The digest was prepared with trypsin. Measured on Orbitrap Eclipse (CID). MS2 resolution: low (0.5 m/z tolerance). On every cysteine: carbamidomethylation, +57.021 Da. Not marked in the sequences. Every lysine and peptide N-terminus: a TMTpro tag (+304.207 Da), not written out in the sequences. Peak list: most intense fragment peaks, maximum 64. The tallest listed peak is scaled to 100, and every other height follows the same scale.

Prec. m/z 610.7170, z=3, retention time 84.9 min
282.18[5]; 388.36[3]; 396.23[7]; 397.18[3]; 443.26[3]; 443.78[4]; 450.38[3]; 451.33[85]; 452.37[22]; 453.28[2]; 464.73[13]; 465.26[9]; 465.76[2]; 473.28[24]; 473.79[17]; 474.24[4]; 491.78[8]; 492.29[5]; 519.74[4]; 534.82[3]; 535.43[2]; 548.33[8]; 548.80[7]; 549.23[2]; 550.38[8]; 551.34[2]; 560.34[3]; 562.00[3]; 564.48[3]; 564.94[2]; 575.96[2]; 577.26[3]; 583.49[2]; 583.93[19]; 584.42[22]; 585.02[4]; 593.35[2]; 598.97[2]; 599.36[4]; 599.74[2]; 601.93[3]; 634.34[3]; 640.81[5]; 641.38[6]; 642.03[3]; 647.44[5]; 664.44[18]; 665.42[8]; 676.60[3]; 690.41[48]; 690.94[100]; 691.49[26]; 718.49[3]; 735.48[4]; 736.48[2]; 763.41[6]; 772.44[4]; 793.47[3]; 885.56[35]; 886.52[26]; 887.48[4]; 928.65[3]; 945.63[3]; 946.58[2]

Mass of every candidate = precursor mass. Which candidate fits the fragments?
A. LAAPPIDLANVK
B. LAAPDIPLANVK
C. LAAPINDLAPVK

Answer: B
Matches (b and y ions) = 5 for A, 9 for B and 7 for C.

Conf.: 0.99
Fragment matches:
- y1, 451.33
- b11^2, 690.41
- b6, 885.56
- y6^2, 473.28
- y1 isotope, 452.37
- b9^2, 583.93
- y3, 664.44
- y2, 550.38
- y3 isotope, 665.42
- b5, 772.44
- y4, 735.48
- b3, 560.34
- y6, 945.63
- y4 isotope, 736.48
- y2 isotope, 551.34
- y6 isotope, 946.58